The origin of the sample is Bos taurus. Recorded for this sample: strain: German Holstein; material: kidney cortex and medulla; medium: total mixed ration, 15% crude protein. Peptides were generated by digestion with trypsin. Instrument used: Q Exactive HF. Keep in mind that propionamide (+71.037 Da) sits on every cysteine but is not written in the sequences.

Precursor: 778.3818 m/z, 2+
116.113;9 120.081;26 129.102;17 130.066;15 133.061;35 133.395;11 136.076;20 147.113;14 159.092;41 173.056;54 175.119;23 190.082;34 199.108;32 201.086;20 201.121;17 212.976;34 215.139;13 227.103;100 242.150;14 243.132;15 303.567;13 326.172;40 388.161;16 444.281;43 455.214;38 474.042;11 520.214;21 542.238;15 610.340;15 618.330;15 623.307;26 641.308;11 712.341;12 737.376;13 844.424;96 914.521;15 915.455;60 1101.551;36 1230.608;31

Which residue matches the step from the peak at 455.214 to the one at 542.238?
With a residue mass of 87.032, serine (S) matches the gap of 87.024.

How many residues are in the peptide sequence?
Residue count: 14.

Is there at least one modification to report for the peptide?
No, none.

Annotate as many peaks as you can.
129.102 -> y1-18, 147.113 -> y1, 199.108 -> a2, 227.103 -> b2, 326.172 -> b3, 444.281 -> y4, 455.214 -> b4, 542.238 -> b5, 618.330 -> y5, 623.307 -> b6-18, 641.308 -> b6, 712.341 -> b7, 844.424 -> y7, 915.455 -> y8, 1101.551 -> y10, 1230.608 -> y11

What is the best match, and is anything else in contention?
PEVESVAPECPSLK (secure, 99%)

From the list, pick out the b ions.
b2, b3, b4, b5, b6 and b7.

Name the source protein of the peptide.
Acyl-coenzyme A synthetase ACSM1, mitochondrial (ACSM1, Q9BEA2), residues 170 to 183.

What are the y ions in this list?
y1, y4, y5, y7, y8, y10 and y11.

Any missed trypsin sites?
No missed cleavages.